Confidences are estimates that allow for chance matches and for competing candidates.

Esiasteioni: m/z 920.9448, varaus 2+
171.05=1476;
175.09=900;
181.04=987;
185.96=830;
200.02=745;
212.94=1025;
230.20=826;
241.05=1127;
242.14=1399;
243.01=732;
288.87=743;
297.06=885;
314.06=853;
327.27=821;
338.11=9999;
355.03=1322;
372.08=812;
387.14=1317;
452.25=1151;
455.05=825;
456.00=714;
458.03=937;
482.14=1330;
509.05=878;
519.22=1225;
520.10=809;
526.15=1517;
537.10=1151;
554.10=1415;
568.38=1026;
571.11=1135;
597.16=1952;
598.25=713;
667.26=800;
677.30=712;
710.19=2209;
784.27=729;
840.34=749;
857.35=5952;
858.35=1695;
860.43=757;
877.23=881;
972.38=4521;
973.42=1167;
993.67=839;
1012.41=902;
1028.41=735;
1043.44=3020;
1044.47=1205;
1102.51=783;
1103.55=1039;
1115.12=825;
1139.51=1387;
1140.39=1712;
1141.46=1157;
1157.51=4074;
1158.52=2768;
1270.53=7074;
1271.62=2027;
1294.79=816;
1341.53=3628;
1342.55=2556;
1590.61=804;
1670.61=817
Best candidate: LGSNQALNADFLGSDYR, probability 0.99
Modifications: none
Theoretical neutral mass: 1839.8751 Da
Intensity explained: 70%
Cleavages seen: 12 of 16
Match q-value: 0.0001
What each peak is: 338.11 y2, 1270.53 y11, 857.35 y7, 972.38 y8, 1157.51 y10, 1341.53 y12, 1043.44 y9, 1158.52 y10 13C, 1342.55 y12 13C, 710.19 y6, 1271.62 y11 13C, 597.16 y5, 1140.39 y10-17, 858.35 y7 13C, 171.05 b2, 554.10 b6-17, 1139.51 y10-18, 482.14 b5-18, 355.03 b4-17, 1044.47 y9 13C, 973.42 y8 13C, 1141.46 y10-17 13C, 571.11 b6, 241.05 b3-17, 175.09 y1, 230.20 a3, 1670.61 y15, 372.08 b4, 667.26 b7-17, 840.34 y7-17, 598.25 y5 13C

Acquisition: Protease: trypsin. Peptides were fragmented with HCD. MS2 resolution: low (0.5 m/z tolerance).